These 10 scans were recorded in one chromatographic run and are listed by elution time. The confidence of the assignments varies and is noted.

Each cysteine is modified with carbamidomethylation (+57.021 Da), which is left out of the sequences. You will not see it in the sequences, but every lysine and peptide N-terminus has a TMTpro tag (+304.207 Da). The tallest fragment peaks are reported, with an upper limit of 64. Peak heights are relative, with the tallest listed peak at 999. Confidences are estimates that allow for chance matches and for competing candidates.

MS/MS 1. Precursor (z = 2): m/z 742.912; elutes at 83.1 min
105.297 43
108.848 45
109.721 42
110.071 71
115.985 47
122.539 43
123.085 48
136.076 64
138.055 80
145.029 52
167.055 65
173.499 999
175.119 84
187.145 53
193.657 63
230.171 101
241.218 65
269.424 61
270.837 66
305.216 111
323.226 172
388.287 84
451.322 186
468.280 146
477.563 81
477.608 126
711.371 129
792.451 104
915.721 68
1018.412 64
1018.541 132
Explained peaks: none made
Sequence: none found

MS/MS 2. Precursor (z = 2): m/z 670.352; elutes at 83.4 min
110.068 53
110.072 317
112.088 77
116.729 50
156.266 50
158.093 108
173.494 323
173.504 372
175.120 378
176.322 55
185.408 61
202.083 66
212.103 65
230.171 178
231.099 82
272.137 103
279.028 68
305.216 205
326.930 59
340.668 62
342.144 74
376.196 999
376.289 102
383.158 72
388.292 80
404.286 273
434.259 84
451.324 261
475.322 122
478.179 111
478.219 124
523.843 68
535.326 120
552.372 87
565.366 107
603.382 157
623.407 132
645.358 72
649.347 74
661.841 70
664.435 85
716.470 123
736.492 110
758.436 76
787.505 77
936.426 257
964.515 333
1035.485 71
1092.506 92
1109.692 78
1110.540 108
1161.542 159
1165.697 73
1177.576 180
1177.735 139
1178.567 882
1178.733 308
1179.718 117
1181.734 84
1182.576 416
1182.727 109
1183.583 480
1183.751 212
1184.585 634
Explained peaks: none made
Sequence: not identified

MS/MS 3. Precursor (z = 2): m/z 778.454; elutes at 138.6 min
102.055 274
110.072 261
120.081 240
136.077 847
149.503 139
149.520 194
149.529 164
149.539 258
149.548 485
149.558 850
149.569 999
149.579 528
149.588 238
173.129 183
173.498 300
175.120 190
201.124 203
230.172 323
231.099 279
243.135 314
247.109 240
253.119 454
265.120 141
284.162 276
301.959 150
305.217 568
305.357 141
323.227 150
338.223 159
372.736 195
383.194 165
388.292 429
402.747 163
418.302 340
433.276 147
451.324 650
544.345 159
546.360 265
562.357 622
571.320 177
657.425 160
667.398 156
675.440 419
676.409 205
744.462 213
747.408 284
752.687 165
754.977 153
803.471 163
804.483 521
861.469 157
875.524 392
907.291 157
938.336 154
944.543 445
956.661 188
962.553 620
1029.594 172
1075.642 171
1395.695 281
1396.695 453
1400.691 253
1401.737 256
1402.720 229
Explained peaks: none made
Sequence: unidentified

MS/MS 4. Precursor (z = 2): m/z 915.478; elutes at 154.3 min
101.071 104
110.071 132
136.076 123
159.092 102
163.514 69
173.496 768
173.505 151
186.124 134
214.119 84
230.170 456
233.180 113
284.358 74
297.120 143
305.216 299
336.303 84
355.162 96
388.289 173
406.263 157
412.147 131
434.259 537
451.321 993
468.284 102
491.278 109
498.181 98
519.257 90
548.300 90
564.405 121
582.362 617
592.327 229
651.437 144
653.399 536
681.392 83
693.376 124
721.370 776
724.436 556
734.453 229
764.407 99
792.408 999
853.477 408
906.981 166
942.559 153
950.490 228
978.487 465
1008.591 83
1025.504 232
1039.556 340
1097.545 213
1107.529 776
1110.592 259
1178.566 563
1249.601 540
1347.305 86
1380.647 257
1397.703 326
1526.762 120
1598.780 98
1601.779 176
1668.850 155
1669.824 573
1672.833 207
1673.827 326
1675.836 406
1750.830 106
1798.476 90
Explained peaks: none made
Sequence: none found
Part of the spectrum fits: EGTEAWEAAMK [z=2] - 451.321 -> y1, 491.278 -> b2, 582.362 -> y2, 592.327 -> b3, 653.399 -> y3, 721.370 -> b4, 724.436 -> y4, 792.408 -> b5, 853.477 -> y5, 978.487 -> b6, 1039.556 -> y6, 1107.529 -> b7, 1110.592 -> y7, 1178.566 -> b8, 1249.601 -> b9, 1380.647 -> b10, 1397.703 -> y10

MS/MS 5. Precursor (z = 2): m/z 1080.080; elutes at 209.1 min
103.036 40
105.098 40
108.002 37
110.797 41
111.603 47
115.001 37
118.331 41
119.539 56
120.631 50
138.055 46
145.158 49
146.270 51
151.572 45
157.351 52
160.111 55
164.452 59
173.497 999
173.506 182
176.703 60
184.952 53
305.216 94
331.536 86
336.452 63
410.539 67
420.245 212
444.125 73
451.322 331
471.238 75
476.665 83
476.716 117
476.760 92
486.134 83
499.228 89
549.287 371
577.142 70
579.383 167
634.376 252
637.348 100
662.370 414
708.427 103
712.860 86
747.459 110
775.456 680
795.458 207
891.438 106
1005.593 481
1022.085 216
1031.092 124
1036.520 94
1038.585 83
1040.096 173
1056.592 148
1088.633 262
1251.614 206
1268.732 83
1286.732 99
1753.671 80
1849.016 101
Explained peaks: 305.216 -> intact tag, 420.245 -> b1, 451.322 -> y1, 549.287 -> b2, 579.383 -> y2, 891.438 -> b5, 1268.732 -> y8
Sequence: DENIDVAENLYQK
ID confidence: fair, 65%

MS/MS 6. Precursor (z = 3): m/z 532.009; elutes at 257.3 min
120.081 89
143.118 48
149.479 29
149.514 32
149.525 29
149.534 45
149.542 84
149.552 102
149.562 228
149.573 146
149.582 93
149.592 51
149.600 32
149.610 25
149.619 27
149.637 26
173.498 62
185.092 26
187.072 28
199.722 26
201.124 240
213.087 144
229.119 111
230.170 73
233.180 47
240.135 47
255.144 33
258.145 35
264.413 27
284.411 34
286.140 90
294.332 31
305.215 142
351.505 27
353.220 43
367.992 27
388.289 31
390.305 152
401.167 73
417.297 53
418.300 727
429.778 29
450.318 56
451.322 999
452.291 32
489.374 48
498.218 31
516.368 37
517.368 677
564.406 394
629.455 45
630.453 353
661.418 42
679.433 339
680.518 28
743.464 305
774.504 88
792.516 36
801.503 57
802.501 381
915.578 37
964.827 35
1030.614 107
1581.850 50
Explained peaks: none made
Sequence: not identified

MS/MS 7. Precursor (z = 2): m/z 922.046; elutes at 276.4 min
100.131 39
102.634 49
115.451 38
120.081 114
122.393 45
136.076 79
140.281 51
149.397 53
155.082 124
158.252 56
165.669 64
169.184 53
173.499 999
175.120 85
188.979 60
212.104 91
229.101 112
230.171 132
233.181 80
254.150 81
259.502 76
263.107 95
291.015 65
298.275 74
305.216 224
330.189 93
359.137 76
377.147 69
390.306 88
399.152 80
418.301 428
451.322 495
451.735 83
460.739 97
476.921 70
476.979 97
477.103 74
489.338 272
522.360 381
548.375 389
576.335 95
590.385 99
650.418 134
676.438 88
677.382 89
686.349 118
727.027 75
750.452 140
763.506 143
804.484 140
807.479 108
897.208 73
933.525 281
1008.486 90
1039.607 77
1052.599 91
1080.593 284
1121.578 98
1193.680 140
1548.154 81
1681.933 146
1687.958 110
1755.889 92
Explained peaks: 305.216 -> intact tag, 390.306 -> a1, 418.301 -> b1, 451.322 -> y1, 522.360 -> y2, 650.418 -> y3, 763.506 -> y4, 1080.593 -> b7, 1193.680 -> b8
Sequence: LGMLMETIQAK
ID confidence: tentative, 45%

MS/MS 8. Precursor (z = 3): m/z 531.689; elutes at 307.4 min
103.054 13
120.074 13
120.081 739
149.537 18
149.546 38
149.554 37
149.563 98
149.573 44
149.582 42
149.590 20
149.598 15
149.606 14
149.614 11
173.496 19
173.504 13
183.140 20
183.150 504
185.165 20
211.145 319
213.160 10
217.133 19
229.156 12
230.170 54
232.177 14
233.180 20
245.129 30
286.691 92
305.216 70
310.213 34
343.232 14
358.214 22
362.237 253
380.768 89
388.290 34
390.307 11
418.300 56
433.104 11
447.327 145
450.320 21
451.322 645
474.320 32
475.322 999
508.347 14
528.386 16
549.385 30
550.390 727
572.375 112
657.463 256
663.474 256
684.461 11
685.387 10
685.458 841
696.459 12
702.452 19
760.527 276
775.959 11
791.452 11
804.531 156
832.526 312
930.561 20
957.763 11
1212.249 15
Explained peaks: none made
Sequence: no confident match

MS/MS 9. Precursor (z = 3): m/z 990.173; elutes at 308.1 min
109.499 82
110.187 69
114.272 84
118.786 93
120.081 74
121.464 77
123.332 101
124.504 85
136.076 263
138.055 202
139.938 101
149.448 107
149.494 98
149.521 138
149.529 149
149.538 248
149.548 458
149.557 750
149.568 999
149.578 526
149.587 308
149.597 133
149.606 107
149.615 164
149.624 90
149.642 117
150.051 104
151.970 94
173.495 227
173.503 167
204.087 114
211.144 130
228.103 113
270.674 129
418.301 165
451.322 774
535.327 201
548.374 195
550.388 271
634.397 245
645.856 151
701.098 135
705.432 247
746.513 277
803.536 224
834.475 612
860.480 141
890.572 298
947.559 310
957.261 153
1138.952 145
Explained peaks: none made
Sequence: none found

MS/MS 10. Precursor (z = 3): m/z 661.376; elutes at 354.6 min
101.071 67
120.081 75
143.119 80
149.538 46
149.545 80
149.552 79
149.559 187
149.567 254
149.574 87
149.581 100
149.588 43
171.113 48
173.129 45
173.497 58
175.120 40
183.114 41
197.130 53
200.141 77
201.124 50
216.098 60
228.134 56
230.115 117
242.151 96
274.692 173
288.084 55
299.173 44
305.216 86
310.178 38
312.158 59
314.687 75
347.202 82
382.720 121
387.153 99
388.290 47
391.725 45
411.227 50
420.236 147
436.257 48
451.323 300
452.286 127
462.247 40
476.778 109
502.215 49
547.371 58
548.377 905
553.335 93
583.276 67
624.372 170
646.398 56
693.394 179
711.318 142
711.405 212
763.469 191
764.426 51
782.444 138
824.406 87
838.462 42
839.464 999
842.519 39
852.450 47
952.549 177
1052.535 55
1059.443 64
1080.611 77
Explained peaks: none made
Sequence: unidentified

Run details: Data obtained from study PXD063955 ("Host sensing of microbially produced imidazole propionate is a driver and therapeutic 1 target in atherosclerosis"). The sample derives from Mus musculus. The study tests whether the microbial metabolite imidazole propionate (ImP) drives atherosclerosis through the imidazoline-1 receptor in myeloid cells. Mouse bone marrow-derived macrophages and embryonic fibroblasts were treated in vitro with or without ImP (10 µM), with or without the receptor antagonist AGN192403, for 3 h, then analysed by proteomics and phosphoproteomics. Protease: trypsin. Setup: Orbitrap Fusion, HCD.